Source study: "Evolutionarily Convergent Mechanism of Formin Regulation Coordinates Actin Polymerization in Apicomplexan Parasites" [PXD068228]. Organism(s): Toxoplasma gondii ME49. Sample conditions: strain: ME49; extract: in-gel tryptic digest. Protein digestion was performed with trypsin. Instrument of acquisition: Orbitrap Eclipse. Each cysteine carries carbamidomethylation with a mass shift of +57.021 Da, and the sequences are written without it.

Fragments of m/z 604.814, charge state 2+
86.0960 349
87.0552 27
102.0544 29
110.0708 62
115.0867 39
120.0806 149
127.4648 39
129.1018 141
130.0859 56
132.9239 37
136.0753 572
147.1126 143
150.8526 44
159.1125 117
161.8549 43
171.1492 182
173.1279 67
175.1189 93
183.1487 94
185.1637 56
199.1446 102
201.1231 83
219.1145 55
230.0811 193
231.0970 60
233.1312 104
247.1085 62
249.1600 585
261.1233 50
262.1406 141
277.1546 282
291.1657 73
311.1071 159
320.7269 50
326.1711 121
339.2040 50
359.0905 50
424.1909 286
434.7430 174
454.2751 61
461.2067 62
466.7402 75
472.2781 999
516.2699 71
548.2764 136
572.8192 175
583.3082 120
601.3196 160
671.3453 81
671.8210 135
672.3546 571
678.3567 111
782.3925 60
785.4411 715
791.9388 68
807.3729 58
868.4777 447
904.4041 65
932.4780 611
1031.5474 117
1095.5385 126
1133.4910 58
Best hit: IYM[+15.9949]LAEPLDK (prob. 99%)
Calculated mass: 1207.6159 Da
Bond coverage: 8 of 9
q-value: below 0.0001
Protein: Elongation factor 2 family protein (TGME49_286080, S8GGS4)
Position in protein: 724-733
Organism: Toxoplasma gondii
Observed mass: 1207.613 Da
Peak annotations: 147.11 (y(1)); 262.14 (y(2)); 472.28 (y(4)); 601.32 (y(5)); 672.35 (y(6)); 785.44 (y(7)); 932.48 (y(8)); 466.74 (y(8)(2+)); 1095.54 (y(9)); 548.28 (y(9)(2+)); 277.15 (b(2)); 424.19 (b(3)); 129.10 (y(1)-18); 130.09 (y(1)-17); 583.31 (y(5)-18); 868.48 (y(8)-64); 434.74 (y(8)-64(2+)); 1031.55 (y(9)-64); 249.16 (a(2)); 572.82 (prec-64(2+)); 311.11 (int YM[+15.9949]); 326.17 (int PLD); 461.21 (int M[+15.9949]LAE); 86.10 (immonium L/I); 102.05 (immonium E); 136.08 (immonium Y)